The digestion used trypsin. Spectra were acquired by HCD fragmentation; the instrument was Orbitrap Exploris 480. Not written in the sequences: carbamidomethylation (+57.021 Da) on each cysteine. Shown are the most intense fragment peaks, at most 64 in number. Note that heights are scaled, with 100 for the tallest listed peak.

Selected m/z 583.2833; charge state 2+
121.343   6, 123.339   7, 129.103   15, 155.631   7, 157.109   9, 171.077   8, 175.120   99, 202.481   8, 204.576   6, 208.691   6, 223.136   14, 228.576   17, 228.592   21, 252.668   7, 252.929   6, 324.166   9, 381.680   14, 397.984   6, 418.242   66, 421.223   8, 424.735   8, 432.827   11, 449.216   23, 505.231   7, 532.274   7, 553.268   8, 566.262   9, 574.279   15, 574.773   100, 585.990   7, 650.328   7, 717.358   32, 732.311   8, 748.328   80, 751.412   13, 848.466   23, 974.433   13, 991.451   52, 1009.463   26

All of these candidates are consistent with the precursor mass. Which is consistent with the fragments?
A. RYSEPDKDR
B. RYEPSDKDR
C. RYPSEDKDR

Option B.

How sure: very likely
Ions assigned: y1 +R at 175.120 | y3 +KD at 418.242 | y6 +PSD at 717.358 | y8 +YE at 1009.463 | y8++ at 505.231 | b3 +RYE at 449.216 | b6 +PSD at 748.328 | b8 +KD at 991.451 | y1-H2O at 157.109 | b8-NH3 at 974.433 | a3 at 421.223 | precursor-H2O++ at 574.279 | precursor-NH3++ at 574.773